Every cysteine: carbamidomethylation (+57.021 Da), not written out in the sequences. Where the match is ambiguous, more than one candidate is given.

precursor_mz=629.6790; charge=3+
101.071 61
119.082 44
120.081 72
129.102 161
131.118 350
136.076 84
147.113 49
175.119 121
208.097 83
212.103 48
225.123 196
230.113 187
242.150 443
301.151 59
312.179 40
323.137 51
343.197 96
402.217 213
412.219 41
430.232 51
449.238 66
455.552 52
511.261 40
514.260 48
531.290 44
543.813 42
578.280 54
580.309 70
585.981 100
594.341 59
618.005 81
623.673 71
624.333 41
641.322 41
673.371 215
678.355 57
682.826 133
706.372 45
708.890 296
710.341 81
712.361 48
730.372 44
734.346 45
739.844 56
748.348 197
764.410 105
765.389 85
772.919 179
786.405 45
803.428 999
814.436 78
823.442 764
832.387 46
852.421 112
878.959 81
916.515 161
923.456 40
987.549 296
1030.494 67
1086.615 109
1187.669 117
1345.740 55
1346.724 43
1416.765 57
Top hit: LQTQASATVAIPKEHHR (very strong)
Mods: none; Molecular formula: C81H135N27O25; Precursor error: +1.5 ppm; Precursor neutral mass: 1886.015 Da; Order not shown by the fragments: L1-Q2, S6-A7
Annotation: 175.119 y1 | 312.179 y2 | 449.238 y3 | 225.123 y3^2 | 578.280 y4 | 706.372 y5 | 803.428 y6 | 402.217 y6^2 | 916.515 y7 | 987.549 y8 | 1086.615 y9 | 543.813 y9^2 | 1187.669 y10 | 594.341 y10^2 | 1345.740 y12 | 673.371 y12^2 | 1416.765 y13 | 708.890 y13^2 | 772.919 y14^2 | 823.442 y15^2 | 242.150 b2 | 343.197 b3 | 786.405 y6-NH3 | 764.410 y14-NH3^2 | 814.436 y15-H2O^2 | 878.959 y16-NH3^2 | 623.673 precursor-H2O^3 | 212.103 int QT-H2O | 230.113 int QT | 301.151 int TQA | 101.071 imm. Q

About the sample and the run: Taxon: Homo sapiens. Recorded for this sample: strain: HCC1143; material: cells; extract: HLA class I bound peptides (immunoprecipitation); method: Q Exactive. Method used for fragmentation: HCD.